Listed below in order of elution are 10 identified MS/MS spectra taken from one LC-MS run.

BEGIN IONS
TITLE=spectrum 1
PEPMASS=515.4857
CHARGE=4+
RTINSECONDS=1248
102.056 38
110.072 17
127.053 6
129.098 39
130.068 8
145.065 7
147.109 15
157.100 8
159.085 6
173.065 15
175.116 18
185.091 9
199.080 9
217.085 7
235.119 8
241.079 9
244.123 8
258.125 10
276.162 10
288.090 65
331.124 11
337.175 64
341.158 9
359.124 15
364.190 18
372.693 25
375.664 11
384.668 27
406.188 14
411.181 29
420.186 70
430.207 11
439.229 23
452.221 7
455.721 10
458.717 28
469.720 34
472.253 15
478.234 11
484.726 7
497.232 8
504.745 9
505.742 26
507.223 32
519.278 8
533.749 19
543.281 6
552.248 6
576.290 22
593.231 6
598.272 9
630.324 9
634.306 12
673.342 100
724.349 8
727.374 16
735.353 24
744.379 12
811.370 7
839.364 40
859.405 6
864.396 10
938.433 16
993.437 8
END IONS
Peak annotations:
519.28,y4
634.31,y5
735.35,y6
864.40,y7
993.44,y8
552.25,b4
384.67,b6++
839.36,b7
420.19,b7++
938.43,b8
469.72,b8++
533.75,b9++
598.27,b10++
406.19,b3-NH3
375.66,b6-H2O++
411.18,b7-H2O++
811.37,a7
102.06,immonium E
110.07,immonium H
Peptide: HREEESAVQEETDDEKK, probability 0.99

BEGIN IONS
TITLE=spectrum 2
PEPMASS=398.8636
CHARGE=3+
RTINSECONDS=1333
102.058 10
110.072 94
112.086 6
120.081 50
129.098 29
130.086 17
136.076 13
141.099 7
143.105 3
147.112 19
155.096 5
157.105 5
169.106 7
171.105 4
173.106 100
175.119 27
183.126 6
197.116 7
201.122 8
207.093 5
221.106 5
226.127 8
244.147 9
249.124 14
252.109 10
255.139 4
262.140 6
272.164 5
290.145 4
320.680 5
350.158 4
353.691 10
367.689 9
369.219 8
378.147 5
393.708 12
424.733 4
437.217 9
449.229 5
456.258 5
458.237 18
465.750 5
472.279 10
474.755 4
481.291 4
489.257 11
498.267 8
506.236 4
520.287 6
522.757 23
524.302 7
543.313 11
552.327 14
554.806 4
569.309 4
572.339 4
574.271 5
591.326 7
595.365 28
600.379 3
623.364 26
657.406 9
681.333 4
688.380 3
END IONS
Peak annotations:
175.12,y1
290.15,y2
437.22,y3
574.27,y4
252.11,b2
110.07,immonium H
112.09,immonium R-NH3
120.08,immonium F
Peptide: HNLQQHFDR, probability 0.99

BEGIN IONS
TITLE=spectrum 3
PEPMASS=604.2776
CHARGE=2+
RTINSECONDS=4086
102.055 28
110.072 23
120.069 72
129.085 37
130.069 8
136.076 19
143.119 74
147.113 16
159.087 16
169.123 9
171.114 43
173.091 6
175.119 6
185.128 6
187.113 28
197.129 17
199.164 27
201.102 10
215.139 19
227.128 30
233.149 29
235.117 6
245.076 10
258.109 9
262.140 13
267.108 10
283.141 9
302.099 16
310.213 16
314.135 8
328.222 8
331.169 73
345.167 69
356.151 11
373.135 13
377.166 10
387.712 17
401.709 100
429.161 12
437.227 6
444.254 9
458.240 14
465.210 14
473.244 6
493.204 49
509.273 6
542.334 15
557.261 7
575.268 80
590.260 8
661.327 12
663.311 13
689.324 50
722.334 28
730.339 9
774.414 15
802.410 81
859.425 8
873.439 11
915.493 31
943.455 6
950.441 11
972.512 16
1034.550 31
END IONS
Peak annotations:
147.11,y1
262.14,y2
377.17,y3
575.27,y5
722.33,y6
950.44,y8
258.11,b3
373.14,b4
730.34,b7
557.26,y5-H2O
102.06,immonium E
Peptide: AGEDLFPTDDK, probability 0.90

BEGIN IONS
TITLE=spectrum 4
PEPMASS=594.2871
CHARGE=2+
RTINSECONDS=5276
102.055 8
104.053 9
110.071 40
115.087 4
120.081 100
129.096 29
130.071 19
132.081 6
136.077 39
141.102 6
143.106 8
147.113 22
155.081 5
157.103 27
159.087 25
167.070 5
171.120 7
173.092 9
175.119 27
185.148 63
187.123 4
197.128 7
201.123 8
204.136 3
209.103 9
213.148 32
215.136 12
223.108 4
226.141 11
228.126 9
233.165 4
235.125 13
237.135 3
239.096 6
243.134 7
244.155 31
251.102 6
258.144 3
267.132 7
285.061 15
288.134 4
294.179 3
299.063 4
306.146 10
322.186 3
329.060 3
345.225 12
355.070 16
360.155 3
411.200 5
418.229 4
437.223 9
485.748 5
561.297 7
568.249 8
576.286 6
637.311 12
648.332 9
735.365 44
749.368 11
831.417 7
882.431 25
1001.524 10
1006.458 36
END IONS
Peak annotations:
175.12,y1
345.23,y3
561.30,y5
648.33,y6
735.37,y7
882.43,y8
306.15,b3
288.13,b3-H2O
120.08,immonium F
Peptide: TGFFSSTDLGR, probability 0.99

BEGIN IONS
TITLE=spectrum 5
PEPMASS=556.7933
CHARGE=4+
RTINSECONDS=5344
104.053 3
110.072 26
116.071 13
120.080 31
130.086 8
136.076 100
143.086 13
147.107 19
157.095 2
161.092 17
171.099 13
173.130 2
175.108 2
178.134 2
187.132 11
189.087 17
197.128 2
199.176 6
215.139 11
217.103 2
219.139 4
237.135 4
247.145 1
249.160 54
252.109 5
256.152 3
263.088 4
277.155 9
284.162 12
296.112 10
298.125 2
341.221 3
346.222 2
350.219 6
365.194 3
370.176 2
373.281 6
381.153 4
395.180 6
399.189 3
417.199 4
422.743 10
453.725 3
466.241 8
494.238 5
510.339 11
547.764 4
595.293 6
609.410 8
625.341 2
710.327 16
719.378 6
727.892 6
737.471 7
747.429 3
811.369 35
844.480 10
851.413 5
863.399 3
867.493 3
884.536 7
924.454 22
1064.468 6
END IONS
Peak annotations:
373.28,y3
510.34,y4
609.41,y5
737.47,y6
884.54,y7
727.89,y13++
277.16,b2
924.45,b8
130.09,y1-NH3
719.38,y13-NH3++
453.73,b8-H2O++
249.16,a2
237.14,VH internal
252.11,NH internal
350.22,VHL internal
365.19,QVH internal
381.15,ENH internal
494.24,LENH internal
110.07,immonium H
120.08,immonium F
136.08,immonium Y
Peptide: YILENHPGTNSNFQVHLLK, probability 0.90
Likely co-fragmented peptide: STLTDSLVC(mmts)K, charge 2, m/z 556.77; its peaks: b2 189.09, y2 296.11, y3 395.18, y5 595.29, y6 710.33, y7 811.37

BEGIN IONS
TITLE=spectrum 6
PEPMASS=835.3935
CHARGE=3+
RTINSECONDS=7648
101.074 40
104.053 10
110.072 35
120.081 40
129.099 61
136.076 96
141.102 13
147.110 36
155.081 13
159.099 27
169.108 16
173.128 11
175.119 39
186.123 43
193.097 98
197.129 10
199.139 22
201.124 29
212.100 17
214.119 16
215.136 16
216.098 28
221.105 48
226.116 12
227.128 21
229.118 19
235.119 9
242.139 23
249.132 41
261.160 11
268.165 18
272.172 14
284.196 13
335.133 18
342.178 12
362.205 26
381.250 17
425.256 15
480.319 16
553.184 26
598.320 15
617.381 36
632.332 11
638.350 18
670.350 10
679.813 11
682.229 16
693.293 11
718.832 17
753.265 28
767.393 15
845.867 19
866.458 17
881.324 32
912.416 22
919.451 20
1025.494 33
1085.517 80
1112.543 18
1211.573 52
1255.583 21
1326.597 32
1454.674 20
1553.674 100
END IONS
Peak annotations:
175.12,y1
553.18,y5
682.23,y6
753.27,y7
881.32,y8
1553.67,y14
845.87,y15++
1085.52,y20++
335.13,b3
193.10,a2
268.17,PGL internal
284.20,GLL internal
381.25,PGLL internal
480.32,PGLLV internal
617.38,PGLLVH internal
110.07,immonium H
136.08,immonium Y
Peptide: GYNPGLLVHPELGYLQAEGC(mmts)GDR, probability 0.90

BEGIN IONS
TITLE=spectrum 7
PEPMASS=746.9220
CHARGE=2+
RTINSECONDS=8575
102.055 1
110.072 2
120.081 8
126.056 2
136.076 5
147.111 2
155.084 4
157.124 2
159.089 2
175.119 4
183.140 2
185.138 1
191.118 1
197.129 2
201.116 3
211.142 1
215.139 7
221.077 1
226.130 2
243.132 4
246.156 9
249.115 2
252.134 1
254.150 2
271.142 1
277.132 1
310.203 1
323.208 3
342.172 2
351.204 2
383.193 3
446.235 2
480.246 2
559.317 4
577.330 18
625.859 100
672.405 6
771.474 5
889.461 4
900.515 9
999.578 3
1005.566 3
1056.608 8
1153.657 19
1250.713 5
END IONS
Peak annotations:
175.12,y1
246.16,y2
446.24,y4
559.32,y5
672.41,y6
771.47,y7
900.52,y8
999.58,y9
1056.61,y10
1153.66,y11
577.33,y11++
1250.71,y12
625.86,y12++
243.13,b2
102.06,a1
215.14,a2
211.14,LP internal
252.13,PPG internal
254.15,PGV internal
351.20,PPGV internal
383.19,PGVE internal
480.25,PPGVE internal
Peptide: ELPPGVEVLLAEAR, probability 0.99

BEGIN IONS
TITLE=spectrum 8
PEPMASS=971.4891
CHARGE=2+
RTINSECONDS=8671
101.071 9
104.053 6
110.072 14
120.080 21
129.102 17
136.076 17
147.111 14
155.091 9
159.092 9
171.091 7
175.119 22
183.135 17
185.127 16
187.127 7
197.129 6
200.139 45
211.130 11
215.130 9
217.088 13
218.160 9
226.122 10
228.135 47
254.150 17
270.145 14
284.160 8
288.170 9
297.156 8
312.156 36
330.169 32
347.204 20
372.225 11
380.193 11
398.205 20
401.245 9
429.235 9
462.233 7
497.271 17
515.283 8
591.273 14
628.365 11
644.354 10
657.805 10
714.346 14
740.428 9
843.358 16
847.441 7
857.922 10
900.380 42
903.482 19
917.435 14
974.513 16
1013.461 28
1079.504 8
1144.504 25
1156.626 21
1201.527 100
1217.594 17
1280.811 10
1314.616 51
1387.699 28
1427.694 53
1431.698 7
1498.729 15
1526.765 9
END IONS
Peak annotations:
175.12,y1
347.20,y3
462.23,y4
591.27,y5
843.36,y7
900.38,y8
1013.46,y9
1144.50,y10
1201.53,y11
1314.62,y12
657.81,y12++
1427.69,y13
714.35,y13++
1526.77,y14
857.92,y16++
228.14,b2
515.28,b5
628.37,b6
297.16,b3-H2O
398.21,b4-H2O
497.27,b5-H2O
200.14,a2
104.05,immonium M
110.07,immonium H
Peptide: NISTVLLGMLGHDEDATR, probability 0.99

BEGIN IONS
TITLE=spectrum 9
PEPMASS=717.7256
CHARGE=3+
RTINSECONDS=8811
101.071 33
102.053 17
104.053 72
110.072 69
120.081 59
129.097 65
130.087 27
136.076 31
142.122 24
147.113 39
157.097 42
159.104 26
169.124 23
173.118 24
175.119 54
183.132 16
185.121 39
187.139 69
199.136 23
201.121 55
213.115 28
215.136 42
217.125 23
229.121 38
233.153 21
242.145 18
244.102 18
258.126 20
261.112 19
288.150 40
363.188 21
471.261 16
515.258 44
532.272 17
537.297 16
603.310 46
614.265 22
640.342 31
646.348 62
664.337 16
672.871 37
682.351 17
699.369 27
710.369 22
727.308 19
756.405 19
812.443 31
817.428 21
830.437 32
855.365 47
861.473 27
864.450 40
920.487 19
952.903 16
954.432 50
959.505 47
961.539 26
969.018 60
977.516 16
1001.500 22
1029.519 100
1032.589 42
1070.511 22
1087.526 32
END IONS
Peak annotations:
147.11,y1
363.19,y3
664.34,y6
864.45,y8
1001.50,y9
756.41,y13++
920.49,y16++
969.02,y17++
646.35,y17+++
215.14,b2
130.09,y1-NH3
288.15,y5-H2O++
101.07,immonium Q
104.05,immonium M
110.07,immonium H
120.08,immonium F
Peptide: LTPSLQHFILHSIAMVSEK, probability 0.90

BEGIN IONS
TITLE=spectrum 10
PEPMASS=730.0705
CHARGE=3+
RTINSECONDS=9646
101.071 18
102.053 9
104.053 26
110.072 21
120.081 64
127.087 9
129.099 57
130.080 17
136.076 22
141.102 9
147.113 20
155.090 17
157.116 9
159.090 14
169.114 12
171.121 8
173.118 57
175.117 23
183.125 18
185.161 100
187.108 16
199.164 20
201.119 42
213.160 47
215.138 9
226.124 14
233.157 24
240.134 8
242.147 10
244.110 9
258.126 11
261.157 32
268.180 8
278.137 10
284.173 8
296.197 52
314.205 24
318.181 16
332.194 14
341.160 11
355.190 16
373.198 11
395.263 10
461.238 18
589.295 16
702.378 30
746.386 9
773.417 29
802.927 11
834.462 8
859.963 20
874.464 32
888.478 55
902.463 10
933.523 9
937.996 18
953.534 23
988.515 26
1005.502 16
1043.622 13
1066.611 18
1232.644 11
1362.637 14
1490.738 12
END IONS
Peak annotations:
147.11,y1
261.16,y2
332.19,y3
461.24,y4
589.30,y5
702.38,y6
773.42,y7
874.46,y8
1005.50,y9
1362.64,y12
1490.74,y13
888.48,y16++
938.00,y17++
988.52,y18++
213.16,b2
314.21,b3
296.20,b3-H2O
395.26,b4-H2O
101.07,immonium Q
104.05,immonium M
Peptide: VLTVTAIKEDLMTALQEANK, probability 0.99

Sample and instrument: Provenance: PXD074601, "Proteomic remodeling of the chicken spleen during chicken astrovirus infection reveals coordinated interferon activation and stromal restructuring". The sample comes from Gallus gallus. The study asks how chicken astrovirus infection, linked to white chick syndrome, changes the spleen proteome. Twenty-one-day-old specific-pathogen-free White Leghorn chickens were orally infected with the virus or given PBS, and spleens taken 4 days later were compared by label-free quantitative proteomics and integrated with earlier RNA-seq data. Sample details: strain: specific-pathogen-free White Leghorn; material: spleen; time: 4 days post-infection. The proteins had been digested by trypsin. Source instrument: Q Exactive.